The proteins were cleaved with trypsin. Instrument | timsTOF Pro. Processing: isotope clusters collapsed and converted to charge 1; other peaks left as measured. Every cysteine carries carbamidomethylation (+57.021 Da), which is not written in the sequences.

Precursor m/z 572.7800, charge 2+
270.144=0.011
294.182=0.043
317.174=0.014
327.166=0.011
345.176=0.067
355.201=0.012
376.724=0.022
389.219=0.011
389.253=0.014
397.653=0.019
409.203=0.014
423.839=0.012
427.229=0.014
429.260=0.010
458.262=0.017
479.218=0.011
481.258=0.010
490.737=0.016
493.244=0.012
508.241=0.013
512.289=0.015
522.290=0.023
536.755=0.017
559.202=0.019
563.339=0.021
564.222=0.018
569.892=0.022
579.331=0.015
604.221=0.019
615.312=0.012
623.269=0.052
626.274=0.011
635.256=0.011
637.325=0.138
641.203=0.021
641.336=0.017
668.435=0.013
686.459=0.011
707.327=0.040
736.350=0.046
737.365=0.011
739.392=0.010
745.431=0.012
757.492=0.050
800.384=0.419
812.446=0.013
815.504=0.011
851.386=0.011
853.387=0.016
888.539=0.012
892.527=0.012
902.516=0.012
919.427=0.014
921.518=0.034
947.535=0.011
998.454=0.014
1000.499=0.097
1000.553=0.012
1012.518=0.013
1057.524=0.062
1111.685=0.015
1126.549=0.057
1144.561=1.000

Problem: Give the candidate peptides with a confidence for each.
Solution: SGK(+72.02)YDLDFK (0.90)

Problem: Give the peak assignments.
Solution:
294.182,y2 +FK
409.203,y3 +D
522.290,y4 +L
637.325,y5 +D
800.384,y6 +Y
1000.499,y7 +K(+72.02)
1057.524,y8 +G
345.176,b3 +SGK(+72.02)
508.241,b4 +Y
623.269,b5 +D
736.350,b6 +L
851.386,b7 +D
998.454,b8 +F
327.166,b3-18
1144.561,parent
479.218,int K(+72.02)YD

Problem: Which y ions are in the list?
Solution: y2, y3, y4, y5, y6, y7 and y8.

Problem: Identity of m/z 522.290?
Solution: The signal at m/z 522.290 corresponds to y4, namely the last 4 residues (LDFK), charge 1+.